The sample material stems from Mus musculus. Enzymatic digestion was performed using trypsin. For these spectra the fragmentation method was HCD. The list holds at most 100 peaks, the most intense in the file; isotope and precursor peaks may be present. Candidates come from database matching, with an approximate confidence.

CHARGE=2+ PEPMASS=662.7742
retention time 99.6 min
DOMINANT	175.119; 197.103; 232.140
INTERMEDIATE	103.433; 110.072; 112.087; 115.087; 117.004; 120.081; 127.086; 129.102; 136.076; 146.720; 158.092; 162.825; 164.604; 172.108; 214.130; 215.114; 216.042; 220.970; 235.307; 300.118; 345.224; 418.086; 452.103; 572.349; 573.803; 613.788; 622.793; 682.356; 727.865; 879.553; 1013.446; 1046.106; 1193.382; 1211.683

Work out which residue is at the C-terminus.
R, arginine.

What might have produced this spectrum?
GRS(ph)Y(ph)ENLLGR
Chance of being right: 0.99

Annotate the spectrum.
175.119 y1
232.140 y2
345.224 y3
572.349 y5
214.130 b2
158.092 y1-NH3
215.114 y2-NH3
1013.446 y8-H3PO4
197.103 b2-NH3
613.788 parent-H3PO4²⁺
112.087 imm. R-NH3
136.076 imm. Y
216.042 imm. Y(ph)

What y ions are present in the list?
y1, y2, y3 and y5.

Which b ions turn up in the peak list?
b2.

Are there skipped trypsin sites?
Cleavage was missed after R2, for a total of 1.

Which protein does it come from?
Apical junction component 1 homolog (Ajm1, A2AJA9), residues 466 to 475.